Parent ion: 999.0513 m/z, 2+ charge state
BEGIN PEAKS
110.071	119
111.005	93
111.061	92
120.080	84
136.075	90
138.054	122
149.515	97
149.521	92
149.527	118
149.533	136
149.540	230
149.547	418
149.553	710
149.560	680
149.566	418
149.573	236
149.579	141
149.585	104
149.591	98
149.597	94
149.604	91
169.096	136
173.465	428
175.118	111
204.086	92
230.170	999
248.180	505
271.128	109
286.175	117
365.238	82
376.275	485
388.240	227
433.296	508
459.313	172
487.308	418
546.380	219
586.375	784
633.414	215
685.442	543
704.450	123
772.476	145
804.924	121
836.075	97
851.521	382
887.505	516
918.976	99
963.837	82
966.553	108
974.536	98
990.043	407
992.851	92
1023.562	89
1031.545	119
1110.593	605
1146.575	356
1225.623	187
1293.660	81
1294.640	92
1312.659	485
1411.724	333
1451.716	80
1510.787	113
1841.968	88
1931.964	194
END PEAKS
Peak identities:
376.28: y_1 +K[TMT6plex]
433.30: y_2 +G
546.38: y_3 +I
633.41: y_4 +S
704.45: y_5 +A
851.52: y_6 +F
966.55: y_7 +D
1023.56: y_8 +G
1110.59: y_9 +S
1225.62: y_10 +D
1312.66: y_11 +S
1411.72: y_12 +V
1510.79: y_13 +V
388.24: b_2 +[TMT6plex]-GT
487.31: b_3 +V
586.38: b_4 +V
685.44: b_5 +V
772.48: b_6 +S
887.51: b_7 +D
974.54: b_8 +S
1031.55: b_9 +G
1146.58: b_10 +D
1293.66: b_11 +F
1451.72: b_13 +AS
1294.64: y_11-H2O
459.31: a_3
990.04: precursor-H2O++
286.18: int VVS
120.08: imm F
230.17: whole tag
Hits:
#1 [TMT6plex]-GTVVVSDSGDFASIGK[TMT6plex] (prob. 99%)
Molecular formula: C82[13C]8H147N19[15N]2O29
Precursor error: -0.1 ppm
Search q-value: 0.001
Taxon: Chaetomium thermophilum
Measured neutral mass: 1996.088 Da
Cleavage: one end was not made by the enzyme

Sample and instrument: Sampled organism(s): Thermochaetoides thermophila. Recorded for this sample: strain: CGMCC 3.17990; material: mycelium; medium: CCM medium; time: 3 days growth; temperature: 30, 50 and 55 °C mixed in one TMT set; fraction: 1. Proteins were subjected to digestion with trypsin. Note that the data were acquired on Q Exactive Plus with HCD fragmentation.